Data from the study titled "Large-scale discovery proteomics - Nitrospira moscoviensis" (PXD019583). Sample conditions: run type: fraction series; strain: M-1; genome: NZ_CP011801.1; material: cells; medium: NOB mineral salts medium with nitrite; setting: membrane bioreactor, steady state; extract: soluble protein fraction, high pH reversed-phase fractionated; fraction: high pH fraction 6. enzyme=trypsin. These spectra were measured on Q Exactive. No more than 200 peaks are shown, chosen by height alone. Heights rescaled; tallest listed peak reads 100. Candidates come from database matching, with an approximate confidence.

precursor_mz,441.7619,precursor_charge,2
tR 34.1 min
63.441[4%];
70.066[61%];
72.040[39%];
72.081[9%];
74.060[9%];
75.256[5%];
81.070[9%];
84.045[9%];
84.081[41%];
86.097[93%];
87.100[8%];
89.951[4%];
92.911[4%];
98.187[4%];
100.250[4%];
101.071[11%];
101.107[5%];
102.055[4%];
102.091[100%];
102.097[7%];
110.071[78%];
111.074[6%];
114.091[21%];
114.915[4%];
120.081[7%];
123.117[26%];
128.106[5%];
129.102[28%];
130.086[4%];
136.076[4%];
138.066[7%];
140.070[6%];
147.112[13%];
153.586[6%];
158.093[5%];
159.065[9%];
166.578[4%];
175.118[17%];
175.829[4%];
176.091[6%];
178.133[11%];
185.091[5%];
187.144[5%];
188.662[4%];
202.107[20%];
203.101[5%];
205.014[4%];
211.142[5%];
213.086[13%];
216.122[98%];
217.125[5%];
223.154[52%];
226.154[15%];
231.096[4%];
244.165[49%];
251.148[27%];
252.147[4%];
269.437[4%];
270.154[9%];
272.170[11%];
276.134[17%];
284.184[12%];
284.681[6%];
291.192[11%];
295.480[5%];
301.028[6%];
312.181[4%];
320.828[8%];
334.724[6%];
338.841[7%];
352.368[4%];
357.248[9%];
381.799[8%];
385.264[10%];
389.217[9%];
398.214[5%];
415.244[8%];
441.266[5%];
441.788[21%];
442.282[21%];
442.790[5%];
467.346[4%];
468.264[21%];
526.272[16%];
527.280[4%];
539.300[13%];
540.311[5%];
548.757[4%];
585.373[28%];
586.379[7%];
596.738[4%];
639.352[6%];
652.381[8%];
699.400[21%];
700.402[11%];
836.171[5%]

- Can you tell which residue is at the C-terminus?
  K = lysine.

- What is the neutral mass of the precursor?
  Applying (m/z − 1.00728) × 2 yields 881.509 Da.

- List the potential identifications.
  HIFQLPK (high)

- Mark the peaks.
  147.112 is y1, 244.165 is y2, 357.248 is y3, 251.148 is b2, 398.214 is b3, 526.272 is b4, 639.352 is b5, 129.102 is y1-H2O, 130.086 is y1-NH3, 226.154 is y2-H2O, 223.154 is a2, 389.217 is internal IFQ, 70.066 is imm P, 84.045 is imm Q-NH3, 84.081 is imm K-NH3, 86.097 is imm L/I, 101.071 is imm Q, 101.107 is imm K, 110.071 is imm H, 120.081 is imm F, 87.100 is imm L/I iso1, 111.074 is imm H iso1, 527.280 is b4 iso1

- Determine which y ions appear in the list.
  y1, y2 and y3.